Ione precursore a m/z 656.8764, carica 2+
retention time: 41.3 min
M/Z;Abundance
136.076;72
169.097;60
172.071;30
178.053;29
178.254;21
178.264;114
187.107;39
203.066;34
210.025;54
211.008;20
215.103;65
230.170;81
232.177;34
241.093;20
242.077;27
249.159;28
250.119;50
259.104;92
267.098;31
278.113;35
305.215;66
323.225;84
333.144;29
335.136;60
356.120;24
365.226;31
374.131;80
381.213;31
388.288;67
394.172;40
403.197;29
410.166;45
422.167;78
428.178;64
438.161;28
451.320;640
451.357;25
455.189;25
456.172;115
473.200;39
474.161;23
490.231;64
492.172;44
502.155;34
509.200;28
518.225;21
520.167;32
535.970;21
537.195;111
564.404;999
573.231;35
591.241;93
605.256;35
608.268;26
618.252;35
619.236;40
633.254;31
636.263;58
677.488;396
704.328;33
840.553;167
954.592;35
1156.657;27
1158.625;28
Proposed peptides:
1) VDSGNYILK[TMTpro] (confidence 99%)
Theoretical neutral mass: 1311.7359 Da; Source protein: Titin (Ttn, A2ASS6)
Annotated peaks: 136.076 [immonium Y] | 172.071 [internal GN] | 187.107 [a2] | 203.066 [internal DS] | 215.103 [b2] | 241.093 [internal SGN-H2O] | 250.119 [internal NY-CO] | 259.104 [internal SGN] | 278.113 [internal NY] | 305.215 [tag ion] | 335.136 [internal GNY] | 374.131 [internal DSGN] | 422.167 [internal SGNY] | 451.320 [y1] | 455.189 [b5-H2O] | 456.172 [b5-NH3] | 473.200 [b5] | 564.404 [y2] | 608.268 [a6] | 618.252 [b6-H2O] | 619.236 [b6-NH3] | 636.263 [b6] | 677.488 [y3] | 840.553 [y4] | 954.592 [y5]

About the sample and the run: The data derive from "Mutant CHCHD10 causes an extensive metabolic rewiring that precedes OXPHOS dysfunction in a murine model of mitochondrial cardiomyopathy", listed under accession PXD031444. The specimen is from Mus musculus. Conditions of this sample: material: heart. Peptides were generated by digestion with trypsin. Recorded with HCD fragmentation (instrument: Orbitrap Fusion Lumos).